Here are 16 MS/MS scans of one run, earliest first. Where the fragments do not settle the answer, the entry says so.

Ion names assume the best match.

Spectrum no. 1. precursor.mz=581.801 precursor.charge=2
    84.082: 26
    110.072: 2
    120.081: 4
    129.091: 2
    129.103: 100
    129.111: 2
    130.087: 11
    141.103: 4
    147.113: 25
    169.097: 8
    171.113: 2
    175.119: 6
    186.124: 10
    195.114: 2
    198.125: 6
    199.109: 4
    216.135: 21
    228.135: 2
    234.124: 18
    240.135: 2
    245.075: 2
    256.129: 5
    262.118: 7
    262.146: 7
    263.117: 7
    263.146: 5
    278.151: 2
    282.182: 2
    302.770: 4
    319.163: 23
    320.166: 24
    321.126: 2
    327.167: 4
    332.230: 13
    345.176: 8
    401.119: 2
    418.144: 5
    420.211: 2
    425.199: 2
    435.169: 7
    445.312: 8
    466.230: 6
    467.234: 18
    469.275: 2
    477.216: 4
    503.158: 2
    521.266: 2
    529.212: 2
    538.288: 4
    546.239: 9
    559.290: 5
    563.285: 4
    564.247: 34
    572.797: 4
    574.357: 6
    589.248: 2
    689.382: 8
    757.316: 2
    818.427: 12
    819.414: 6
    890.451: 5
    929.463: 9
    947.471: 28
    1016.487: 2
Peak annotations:
ion	m/z
y1 +K	147.113
y2 +K(cam)	332.230
y3 +L	445.312
y4 +E	574.357
y5 +D	689.382
y6 +E	818.427
y7 +E	947.471
y8++ +K	538.288
b2 +SK	216.135
b3 +E	345.176
b5 +ED	589.248
b8 +ELK(cam)	1016.487
y1-H2O	129.103
y1-NH3	130.087
y7-H2O	929.463
b2-H2O	198.125
b2-NH3	199.109
b3-H2O	327.167
precursor-H2O++	572.797
imm(K-NH3)	84.082
First choice: SKEEDELK(cam)K - 0.90
Formula: C48H83N13O20; Theoretical neutral mass: 1161.5877 Da; Share of listed intensity explained: 52%; Residues whose order the peaks leave open: none

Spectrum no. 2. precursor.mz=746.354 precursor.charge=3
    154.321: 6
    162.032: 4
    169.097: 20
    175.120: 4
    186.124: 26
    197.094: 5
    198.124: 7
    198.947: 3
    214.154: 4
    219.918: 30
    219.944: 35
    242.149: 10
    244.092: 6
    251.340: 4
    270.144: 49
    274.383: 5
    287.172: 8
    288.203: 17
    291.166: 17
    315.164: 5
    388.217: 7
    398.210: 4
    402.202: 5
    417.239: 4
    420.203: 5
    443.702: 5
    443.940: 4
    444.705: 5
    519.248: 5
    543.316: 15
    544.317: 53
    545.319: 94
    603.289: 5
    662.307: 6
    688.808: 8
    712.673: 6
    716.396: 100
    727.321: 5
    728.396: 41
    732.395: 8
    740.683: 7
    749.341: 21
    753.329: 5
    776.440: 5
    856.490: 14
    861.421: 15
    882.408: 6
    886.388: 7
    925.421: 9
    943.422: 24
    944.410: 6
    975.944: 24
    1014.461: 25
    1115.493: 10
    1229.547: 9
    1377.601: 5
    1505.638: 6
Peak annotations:
ion	m/z
y3 +SGK	291.166
y4 +E	420.203
y6 +NQ	662.307
y7 +S	749.341
y8 +H	886.388
y8++	443.702
y9 +G	943.422
y10 +A	1014.461
y11 +T	1115.493
y12 +N	1229.547
y13++ +F	688.808
y14 +E	1505.638
y14++	753.329
y18++	925.421
y19++ +T	975.944
b2 +TK(cam)	287.172
b3 +T	388.217
b7	732.395
b8 +E	861.421
y2-H2O	186.124
y4-H2O	402.202
b2-NH3	270.144
b11-H2O++	603.289
precursor-NH3+++	740.683
First choice: TK(cam)TSSGIEFNTAGHSNQESGK - 0.70

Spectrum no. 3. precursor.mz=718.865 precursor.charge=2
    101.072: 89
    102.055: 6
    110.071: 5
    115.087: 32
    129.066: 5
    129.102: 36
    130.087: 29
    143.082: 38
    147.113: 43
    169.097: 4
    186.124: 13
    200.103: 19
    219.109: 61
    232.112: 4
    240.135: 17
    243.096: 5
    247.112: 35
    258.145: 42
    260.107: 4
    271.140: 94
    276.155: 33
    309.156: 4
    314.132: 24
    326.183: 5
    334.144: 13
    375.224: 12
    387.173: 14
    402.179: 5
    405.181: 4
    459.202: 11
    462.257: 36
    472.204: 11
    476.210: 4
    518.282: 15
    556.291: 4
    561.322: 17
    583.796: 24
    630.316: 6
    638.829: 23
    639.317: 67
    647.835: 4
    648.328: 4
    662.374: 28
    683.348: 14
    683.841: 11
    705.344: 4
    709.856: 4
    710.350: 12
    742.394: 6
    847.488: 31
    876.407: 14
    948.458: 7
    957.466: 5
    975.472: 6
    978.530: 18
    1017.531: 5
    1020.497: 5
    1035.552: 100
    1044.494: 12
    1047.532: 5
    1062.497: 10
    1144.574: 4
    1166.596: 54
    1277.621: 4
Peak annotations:
ion	m/z
y1 +K	147.113
y2 +E	276.155
y3 +V	375.224
y4 +S	462.257
y5 +V	561.322
y6 +T	662.374
y7 +K(cam)	847.488
y8 +M	978.530
y9 +G	1035.552
y9++	518.282
y10 +M	1166.596
y10++	583.796
y11++ +Q	647.835
y12++ +A	683.348
b2 +AA	143.082
b3 +Q	271.140
b4 +M	402.179
b5 +G	459.202
b8 +MK(cam)T	876.407
b9 +V	975.472
y1-H2O	129.102
y1-NH3	130.087
y2-H2O	258.145
y9-H2O	1017.531
y11-NH3	1277.621
y11-H2O++	638.829
y11-NH3++	639.317
b9-H2O	957.466
b10-H2O	1044.494
a2	115.087
precursor-H2O++	709.856
precursor-NH3++	710.350
int AQ	200.103
int QM-CO	232.112
int QM	260.107
imm(Q)	101.072
imm(E)	102.055
First choice: AAQMGMK(cam)TVSVEK - 0.75

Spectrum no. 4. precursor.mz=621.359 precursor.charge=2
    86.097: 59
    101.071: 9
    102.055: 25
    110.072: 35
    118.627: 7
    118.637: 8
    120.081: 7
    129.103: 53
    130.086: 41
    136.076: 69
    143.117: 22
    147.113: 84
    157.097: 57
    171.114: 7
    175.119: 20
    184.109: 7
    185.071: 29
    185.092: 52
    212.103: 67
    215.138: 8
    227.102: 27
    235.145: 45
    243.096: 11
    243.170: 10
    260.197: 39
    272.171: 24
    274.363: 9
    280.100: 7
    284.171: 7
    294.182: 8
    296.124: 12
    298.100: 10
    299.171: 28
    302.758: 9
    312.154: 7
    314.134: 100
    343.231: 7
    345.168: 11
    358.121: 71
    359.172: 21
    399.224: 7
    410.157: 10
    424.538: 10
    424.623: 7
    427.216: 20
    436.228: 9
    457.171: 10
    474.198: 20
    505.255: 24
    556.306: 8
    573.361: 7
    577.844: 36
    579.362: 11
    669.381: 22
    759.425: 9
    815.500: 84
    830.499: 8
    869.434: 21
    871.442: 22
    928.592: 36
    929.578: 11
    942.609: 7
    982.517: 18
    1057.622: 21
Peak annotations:
ion	m/z
y1 +K	147.113
y2 +L	260.197
y5 +EAI	573.361
y7 +GK(cam)	815.500
y8 +I	928.592
y9 +E	1057.622
y10++ +P	577.844
b2 +SP	185.092
b3 +E	314.134
b4 +I	427.216
b8	869.434
b9 +I	982.517
y1-H2O	129.103
y1-NH3	130.086
y2-NH3	243.170
b3-H2O	296.124
a2	157.097
a4	399.224
int IG-CO	143.117
int IG	171.114
int PE	227.102
imm(L/I)	86.097
imm(E)	102.055
First choice: SPEIGK(cam)EAILK - 0.70

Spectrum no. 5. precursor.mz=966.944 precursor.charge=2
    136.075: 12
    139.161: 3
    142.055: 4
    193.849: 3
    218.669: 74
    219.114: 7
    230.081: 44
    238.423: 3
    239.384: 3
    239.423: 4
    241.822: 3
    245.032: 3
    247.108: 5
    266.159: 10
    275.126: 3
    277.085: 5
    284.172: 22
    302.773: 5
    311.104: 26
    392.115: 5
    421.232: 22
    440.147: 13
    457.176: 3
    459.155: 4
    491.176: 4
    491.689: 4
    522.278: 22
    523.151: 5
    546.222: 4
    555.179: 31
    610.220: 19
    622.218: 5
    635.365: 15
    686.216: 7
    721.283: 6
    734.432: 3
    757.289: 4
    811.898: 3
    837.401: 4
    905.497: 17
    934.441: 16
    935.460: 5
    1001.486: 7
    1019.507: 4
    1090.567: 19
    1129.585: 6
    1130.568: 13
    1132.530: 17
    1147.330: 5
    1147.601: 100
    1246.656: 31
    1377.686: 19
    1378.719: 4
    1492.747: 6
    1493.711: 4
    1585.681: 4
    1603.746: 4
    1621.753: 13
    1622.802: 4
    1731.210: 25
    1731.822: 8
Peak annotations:
ion	m/z
y2 +HK	284.172
y3 +H	421.232
y4 +T	522.278
y5 +L	635.365
y6 +V	734.432
y8 +GN	905.497
y10 +GQ	1090.567
y11 +G	1147.601
y12 +V	1246.656
y13 +M	1377.686
y14 +D	1492.747
y15 +E	1621.753
b2 +YM(ox)	311.104
b3 +E	440.147
b4 +D	555.179
b5 +M	686.216
y2-H2O	266.159
y11-H2O	1129.585
y11-NH3	1130.568
y15-H2O	1603.746
b2-CH4SO	247.108
b4-CH4SO	491.176
b5-CH4SO	622.218
b6-CH4SO	721.283
precursor-CH4SO++	934.441
int HH	275.126
int M(ox)E	277.085
int M(ox)ED	392.115
int M(ox)EDM	523.151
imm(Y)	136.075
First choice: YM(ox)EDMVGGQGNVLTHHK with an M+1 precursor - 0.99
Formula: C81H126N24O27S2; Theoretical neutral mass: 1930.8666 Da; Share of listed intensity explained: 62%; Organism: Drosophila melanogaster; Residues whose order the peaks leave open: Y1-M2, G8-Q9, G10-N11, H16-K17

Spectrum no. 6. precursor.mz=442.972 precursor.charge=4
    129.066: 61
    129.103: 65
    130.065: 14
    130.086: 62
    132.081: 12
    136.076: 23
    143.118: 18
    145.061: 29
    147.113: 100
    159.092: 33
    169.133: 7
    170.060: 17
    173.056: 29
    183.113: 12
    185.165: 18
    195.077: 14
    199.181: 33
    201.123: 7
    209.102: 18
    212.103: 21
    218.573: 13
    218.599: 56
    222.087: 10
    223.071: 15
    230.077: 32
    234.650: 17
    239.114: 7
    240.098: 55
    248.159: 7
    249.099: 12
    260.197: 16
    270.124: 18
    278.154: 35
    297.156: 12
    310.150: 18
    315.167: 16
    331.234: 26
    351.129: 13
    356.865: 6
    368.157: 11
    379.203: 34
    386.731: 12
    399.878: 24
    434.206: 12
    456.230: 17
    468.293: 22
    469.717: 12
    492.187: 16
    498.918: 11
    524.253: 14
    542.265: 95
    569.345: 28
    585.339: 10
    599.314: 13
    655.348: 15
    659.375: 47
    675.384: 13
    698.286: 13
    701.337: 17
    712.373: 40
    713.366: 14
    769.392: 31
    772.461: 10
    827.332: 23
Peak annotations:
ion	m/z
y1 +K	147.113
y2 +I	260.197
y3 +A	331.234
y4 +H	468.293
y4++	234.650
y5 +T	569.345
y9+++	356.865
y10++ +E	599.314
y10+++	399.878
y1-H2O	129.103
y1-NH3	130.086
b2-H2O	240.098
b3-H2O	368.157
int THA	310.150
imm(W)	159.092
First choice: EQQWERDEVTHAIK - 0.99
Formula: C76H117N23O26; Theoretical neutral mass: 1767.8540 Da; Share of listed intensity explained: 32%; Organism: Drosophila melanogaster; Residues whose order the peaks leave open: E1-W4, R6-V9

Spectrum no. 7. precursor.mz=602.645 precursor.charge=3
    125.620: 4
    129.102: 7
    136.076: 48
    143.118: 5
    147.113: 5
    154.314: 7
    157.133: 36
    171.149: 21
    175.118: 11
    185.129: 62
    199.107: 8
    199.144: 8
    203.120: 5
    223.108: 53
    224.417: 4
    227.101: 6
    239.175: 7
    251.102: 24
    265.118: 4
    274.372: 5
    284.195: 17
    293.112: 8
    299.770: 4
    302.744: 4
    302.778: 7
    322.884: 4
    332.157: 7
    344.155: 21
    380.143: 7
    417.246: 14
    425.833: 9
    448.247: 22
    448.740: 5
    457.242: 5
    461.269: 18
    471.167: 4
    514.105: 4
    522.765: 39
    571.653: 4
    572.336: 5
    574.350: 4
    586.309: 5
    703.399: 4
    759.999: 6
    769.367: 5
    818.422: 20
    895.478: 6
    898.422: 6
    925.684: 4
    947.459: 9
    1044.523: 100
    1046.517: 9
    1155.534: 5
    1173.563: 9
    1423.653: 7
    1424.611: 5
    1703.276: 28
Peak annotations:
ion	m/z
y1 +K	147.113
y3 +K(cam)E	461.269
y4 +I	574.350
y5 +E	703.399
y6 +D	818.422
y7 +E	947.459
y8 +P	1044.523
y8++	522.765
y9 +E	1173.563
y11 +SY	1423.653
b2 +IA	185.129
b3 +V	284.195
y1-H2O	129.102
y9-H2O	1155.534
a2	157.133
int VV-CO	171.149
int EP-CO	199.107
int VV	199.144
int SY-CO	223.108
int EP	227.101
int SY	251.102
int YE-CO	265.118
int YE	293.112
int SYE	380.143
int PEDEIK(cam)	769.367
imm(Y)	136.076
First choice: IAVVSYEPEDEIK(cam)EK - 0.65; alternatively IAVVSYEPEDEIKE(cam)K - 0.10
The fragments leave the site open.

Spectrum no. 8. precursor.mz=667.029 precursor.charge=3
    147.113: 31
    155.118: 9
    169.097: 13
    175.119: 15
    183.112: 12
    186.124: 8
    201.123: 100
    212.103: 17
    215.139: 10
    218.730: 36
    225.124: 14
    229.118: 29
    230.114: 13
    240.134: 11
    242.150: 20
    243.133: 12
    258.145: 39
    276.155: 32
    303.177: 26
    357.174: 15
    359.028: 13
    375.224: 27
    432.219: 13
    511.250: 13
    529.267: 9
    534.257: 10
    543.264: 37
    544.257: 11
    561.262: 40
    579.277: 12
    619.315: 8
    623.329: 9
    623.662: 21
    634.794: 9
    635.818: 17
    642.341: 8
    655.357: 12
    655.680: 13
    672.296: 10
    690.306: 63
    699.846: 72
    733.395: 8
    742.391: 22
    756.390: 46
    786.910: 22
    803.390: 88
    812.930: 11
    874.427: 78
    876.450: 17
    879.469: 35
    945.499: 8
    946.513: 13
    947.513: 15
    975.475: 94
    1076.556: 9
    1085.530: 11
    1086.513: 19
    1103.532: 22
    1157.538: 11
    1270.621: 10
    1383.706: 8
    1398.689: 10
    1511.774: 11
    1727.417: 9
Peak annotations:
ion	m/z
y1 +K	147.113
y2 +E	276.155
y3 +V	375.224
y13++	786.910
y14++ +K(cam)	879.469
b2 +LQ	242.150
b11	1398.689
b11++	699.846
b12 +L	1511.774
b12++	756.390
b13++ +I	812.930
y2-H2O	258.145
b2-NH3	225.124
First choice: LQK(cam)EVDRLEDDLIVEK - 0.85
Formula: C86H147N23O31; Theoretical neutral mass: 1998.0633 Da; Share of listed intensity explained: 25%; Organism: Drosophila melanogaster; Residues whose order the peaks leave open: L1-Q2, E4-D11

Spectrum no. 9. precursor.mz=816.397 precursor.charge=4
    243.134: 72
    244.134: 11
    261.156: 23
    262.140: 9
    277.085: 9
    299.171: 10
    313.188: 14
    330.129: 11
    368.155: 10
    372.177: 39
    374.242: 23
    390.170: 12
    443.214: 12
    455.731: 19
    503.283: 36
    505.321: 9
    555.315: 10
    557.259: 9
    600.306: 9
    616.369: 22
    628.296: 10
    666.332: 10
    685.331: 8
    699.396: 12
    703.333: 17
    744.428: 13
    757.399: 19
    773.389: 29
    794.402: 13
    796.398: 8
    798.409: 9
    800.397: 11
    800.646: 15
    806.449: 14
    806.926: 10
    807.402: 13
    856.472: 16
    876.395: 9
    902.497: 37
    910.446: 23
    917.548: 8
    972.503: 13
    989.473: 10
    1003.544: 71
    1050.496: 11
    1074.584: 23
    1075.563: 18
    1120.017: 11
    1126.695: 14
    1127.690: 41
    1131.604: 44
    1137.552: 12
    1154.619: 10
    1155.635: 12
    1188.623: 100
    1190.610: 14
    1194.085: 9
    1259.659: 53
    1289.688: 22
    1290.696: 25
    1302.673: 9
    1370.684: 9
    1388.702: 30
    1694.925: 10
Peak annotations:
ion	m/z
y2 +DK	262.140
y7	773.389
y8 +H	910.446
y8++	455.731
y14++	794.402
y18+++	666.332
b2 +M(ox)E	277.085
b3 +I	390.170
b7	876.395
b8 +L	989.473
b19++	1120.017
y2-H2O	244.134
First choice: M(ox)EISHYVLFEGQSHHIAENIHGVFHADK with an M+1 precursor - 0.90
Formula: C146H213N41O43S; Theoretical neutral mass: 3260.5462 Da; Share of listed intensity explained: 13%; Organism: Drosophila melanogaster; Residues whose order the peaks leave open: M1-E2, S4-V7, F9-E10, G11-H14, H15-N19, G22-A26, D27-K28

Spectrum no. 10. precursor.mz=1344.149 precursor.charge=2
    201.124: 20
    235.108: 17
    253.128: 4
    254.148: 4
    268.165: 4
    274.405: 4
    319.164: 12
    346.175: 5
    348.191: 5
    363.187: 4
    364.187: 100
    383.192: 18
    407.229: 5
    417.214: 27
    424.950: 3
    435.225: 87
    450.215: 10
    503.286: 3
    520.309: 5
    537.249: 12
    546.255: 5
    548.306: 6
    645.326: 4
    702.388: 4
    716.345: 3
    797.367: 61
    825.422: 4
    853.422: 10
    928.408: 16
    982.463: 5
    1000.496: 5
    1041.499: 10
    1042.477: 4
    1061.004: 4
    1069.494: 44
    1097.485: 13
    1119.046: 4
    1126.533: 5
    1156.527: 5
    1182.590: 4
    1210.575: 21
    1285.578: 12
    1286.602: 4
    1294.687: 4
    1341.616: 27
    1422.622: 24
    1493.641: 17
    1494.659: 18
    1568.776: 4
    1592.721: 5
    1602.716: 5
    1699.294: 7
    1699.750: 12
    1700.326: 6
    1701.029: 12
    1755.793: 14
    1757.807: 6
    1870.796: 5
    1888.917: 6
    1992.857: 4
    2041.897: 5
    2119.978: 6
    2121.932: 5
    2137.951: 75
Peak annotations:
ion	m/z
y3 +SEK	363.187
y4 +S	450.215
y5 +S	537.249
y7 +PY	797.367
y8 +M	928.408
y9 +I	1041.499
y10 +D	1156.527
y11 +E	1285.578
y12 +H	1422.622
y13 +A	1493.641
y14 +V	1592.721
y15 +Y	1755.793
y16 +D	1870.796
y19 +PGL	2137.951
y19++	1069.494
b2 +SL	201.124
b3 +Y	364.187
b4 +A	435.225
b5 +I	548.306
b7 +PG	702.388
b17	1888.917
y19-H2O	2119.978
b3-H2O	346.175
b4-H2O	417.214
a4	407.229
a5	520.309
int YA	235.108
int IPG	268.165
int LYA	348.191
int PGLD	383.192
int PGLDY	546.255
int PGLDYV	645.326
First choice: SLYAIPGLDYVAHEDIMPYSSSEK with an M+2 precursor - 0.99
Formula: C121H181N27O40S; Theoretical neutral mass: 2684.2680 Da; Share of listed intensity explained: 73%; Organism: Drosophila melanogaster; Residues whose order the peaks leave open: S1-L2, P6-G7, P18-Y19, S22-K24

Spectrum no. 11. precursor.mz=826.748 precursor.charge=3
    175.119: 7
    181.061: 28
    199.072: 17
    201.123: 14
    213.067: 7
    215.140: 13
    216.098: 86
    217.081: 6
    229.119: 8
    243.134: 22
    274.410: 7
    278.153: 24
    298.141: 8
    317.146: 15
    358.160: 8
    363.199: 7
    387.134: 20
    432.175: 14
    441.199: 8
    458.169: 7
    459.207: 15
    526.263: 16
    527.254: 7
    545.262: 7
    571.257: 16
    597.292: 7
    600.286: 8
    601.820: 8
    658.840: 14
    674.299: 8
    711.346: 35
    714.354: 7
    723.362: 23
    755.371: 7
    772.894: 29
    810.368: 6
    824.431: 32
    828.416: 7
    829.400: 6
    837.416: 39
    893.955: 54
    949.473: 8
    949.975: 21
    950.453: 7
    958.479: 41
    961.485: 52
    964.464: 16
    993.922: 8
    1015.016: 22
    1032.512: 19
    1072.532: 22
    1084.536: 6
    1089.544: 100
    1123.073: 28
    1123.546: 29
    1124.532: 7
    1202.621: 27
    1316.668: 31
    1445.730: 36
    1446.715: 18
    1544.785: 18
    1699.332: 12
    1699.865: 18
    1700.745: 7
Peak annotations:
ion	m/z
y1 +R	175.119
y8	961.485
y9 +Q	1089.544
y10 +L	1202.621
y10++	601.820
b2 +ES	217.081
b17++	958.479
b18++ +L	1015.016
b19++ +N(deam)	1072.532
y12-NH3	1445.730
y12-NH3++	723.362
b2-H2O	199.072
b17-H2O++	949.473
b17-NH3++	949.975
First choice: ESDLQSRAEIM(ox)LQQAAKLN(deam)C(cam)R - 0.20; alternatively ESDLQSRAEIM(ox)LQQ(deam)AAKLNC(cam)R - 0.05
The fragments leave the site open.

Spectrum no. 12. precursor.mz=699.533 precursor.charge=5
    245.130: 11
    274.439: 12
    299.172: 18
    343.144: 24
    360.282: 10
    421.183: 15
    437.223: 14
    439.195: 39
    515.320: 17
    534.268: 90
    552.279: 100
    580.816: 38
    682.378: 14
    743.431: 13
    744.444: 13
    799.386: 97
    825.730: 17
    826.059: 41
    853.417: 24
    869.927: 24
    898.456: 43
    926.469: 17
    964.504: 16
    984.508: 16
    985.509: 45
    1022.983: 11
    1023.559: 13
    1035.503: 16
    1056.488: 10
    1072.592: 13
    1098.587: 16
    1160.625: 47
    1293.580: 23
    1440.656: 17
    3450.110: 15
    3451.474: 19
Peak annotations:
ion	m/z
y6	799.386
y7 +V	898.456
y8 +H	1035.503
y19+++	825.730
b4	439.195
b5 +L	552.279
b8 +PFG	853.417
b4-H2O	421.183
b5-H2O	534.268
int PF	245.130
int PNM	343.144
y19+++ 13C	826.059
First choice: HVDSLPFGYPFDREINEYEFHVPNMYFK with an M+3 precursor - 0.85
Formula: C165H224N38O45S; Theoretical neutral mass: 3489.6128 Da; Share of listed intensity explained: 53%; Organism: Drosophila melanogaster; Residues whose order the peaks leave open: H1-S4, P6-G8, P10-F20, P23-K28

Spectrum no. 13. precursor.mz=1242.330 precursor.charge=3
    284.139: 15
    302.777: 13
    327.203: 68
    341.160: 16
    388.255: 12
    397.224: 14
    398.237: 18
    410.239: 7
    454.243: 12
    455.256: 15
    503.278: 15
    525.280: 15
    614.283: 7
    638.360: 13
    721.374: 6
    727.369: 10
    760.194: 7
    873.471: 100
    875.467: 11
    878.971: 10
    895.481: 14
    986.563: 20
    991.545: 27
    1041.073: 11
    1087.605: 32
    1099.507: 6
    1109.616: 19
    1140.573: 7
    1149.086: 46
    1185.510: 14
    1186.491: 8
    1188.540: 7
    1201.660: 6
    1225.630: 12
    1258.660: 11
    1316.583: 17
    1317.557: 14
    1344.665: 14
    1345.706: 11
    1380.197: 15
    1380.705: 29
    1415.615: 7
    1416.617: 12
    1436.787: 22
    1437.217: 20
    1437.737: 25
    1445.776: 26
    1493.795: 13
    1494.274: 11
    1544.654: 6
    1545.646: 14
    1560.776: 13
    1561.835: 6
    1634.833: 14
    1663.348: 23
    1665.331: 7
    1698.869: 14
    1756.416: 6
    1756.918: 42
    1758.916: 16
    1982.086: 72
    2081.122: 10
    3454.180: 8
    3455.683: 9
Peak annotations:
ion	m/z
y3 +QIK	388.255
y4 +D	503.278
y8	873.471
y9 +L	986.563
y10 +T	1087.605
y14	1445.776
y17 +PVD	1756.918
y17++	878.971
y19 +PK	1982.086
y19++	991.545
y20 +V	2081.122
y20++	1041.073
y26++	1380.197
y30++	1634.833
y31++ +G	1663.348
y32++ +A	1698.869
b3 +NVL	327.203
b4 +A	398.237
b5 +G	455.256
b7-NH3	721.374
int PW	284.139
int GPW	341.160
int PWL	397.224
int GPWL	454.243
y26++ 13C	1380.705
First choice: NVLAGPWLIEDDTAFVPKPVDTTGVTLPSSVDQIK with an M+2 precursor - 0.90
Formula: C169H268N40O54; Theoretical neutral mass: 3721.9455 Da; Share of listed intensity explained: 57%; Organism: Drosophila melanogaster; Residues whose order the peaks leave open: N1-L3, P6-I9, E10-F15, P17-K18, P19-D21, T22-V25, P28-V31, Q33-K35

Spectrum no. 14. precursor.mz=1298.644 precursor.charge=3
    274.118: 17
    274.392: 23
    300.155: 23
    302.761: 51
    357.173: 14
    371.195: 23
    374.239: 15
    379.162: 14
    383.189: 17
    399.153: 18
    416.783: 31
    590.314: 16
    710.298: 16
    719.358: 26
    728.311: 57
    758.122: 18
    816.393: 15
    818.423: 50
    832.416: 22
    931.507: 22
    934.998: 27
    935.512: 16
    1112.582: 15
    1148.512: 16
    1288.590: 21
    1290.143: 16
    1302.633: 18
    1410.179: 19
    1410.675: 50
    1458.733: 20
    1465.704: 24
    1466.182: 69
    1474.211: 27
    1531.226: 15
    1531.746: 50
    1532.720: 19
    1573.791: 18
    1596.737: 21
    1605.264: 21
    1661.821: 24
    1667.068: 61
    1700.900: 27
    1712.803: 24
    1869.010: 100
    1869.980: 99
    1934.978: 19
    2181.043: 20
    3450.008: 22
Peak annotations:
ion	m/z
y3 +INK	374.239
y5 +SE	590.314
y6 +E	719.358
y7 +V	818.423
y8 +I	931.507
y12	1458.733
y18	2181.043
y21++ +YFI	1302.633
y23++ +TN	1410.179
y24++ +Q	1474.211
b8	832.416
y24-NH3++	1465.704
int ALD	300.155
int ALDA	371.195
int TNY	379.162
y23++ 13C	1410.675
First choice: VALDATNFLQTNYFINEDHLNGFWHIVESEINK with an M+2 precursor - 0.85
Formula: C178H259N45O54; Theoretical neutral mass: 3890.8904 Da; Share of listed intensity explained: 28%; Organism: Drosophila melanogaster; Residues whose order the peaks leave open: V1-F8, T11-N12, Y13-I15, N16-N21, G22-H25, S29-E30, I31-K33

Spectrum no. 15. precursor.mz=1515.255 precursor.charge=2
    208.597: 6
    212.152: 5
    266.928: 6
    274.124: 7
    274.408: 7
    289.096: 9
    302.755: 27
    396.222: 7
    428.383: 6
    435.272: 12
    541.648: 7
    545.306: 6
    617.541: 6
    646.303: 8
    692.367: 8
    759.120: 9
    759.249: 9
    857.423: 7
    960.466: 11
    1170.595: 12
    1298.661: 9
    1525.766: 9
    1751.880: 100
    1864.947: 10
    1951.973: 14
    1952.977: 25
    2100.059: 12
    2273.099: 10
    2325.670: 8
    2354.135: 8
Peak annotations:
ion	m/z
y3 +FLR	435.272
y6 +AAD	692.367
y10	1170.595
y11 +Q	1298.661
y13 +NI	1525.766
y15 +PE	1751.880
y16 +L	1864.947
y17 +S	1951.973
int C(cam)Q	289.096
y17 13C	1952.977
First choice: VSVGGLC(cam)QQFSLPENIQMSLFAADFLR with an M+2 precursor - 0.60; alternatively VSVGGLC(cam)Q(deam)QFSLPENIQMSLFAADFLR with an M+1 precursor - 0.15; alternatively VSVGGLC(cam)QQ(deam)FSLPENIQMSLFAADFLR with an M+1 precursor - 0.10
A deamidated peptide is hard to tell from a heavier isotope of the unmodified one.
Organism: Drosophila melanogaster

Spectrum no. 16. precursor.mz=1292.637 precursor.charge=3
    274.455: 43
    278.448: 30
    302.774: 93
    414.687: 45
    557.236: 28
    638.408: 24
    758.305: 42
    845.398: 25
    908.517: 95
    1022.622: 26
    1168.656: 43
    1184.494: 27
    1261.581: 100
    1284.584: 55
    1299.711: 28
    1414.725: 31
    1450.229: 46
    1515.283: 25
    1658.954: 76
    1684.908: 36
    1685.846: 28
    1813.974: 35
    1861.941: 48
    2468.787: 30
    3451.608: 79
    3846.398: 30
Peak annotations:
ion	m/z
y5	638.408
y8 +GNV	908.517
y15	1684.908
y16 +E	1813.974
y24++	1414.725
y25++ +A	1450.229
b8	845.398
First choice: SSVETNNLMAYQ(deam)IAFDLYESATQEFLGNVLQHLK with an M+1 precursor - 0.30; alternatively SSVETNNLMAYQIAFDLYESATQEFLGNVLQHLK with an M+2 precursor - 0.25
A deamidated peptide is hard to tell from a heavier isotope of the unmodified one.

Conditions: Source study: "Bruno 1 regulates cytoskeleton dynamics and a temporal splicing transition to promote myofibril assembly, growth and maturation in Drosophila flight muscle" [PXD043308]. The specimen is from Drosophila melanogaster. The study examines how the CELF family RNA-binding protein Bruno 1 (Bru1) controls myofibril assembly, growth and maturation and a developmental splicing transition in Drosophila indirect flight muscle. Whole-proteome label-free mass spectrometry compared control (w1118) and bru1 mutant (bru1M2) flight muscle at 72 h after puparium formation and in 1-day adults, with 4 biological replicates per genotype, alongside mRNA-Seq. Enzymatic digestion was performed using trypsin. Recorded with HCD fragmentation (instrument: Q Exactive HF).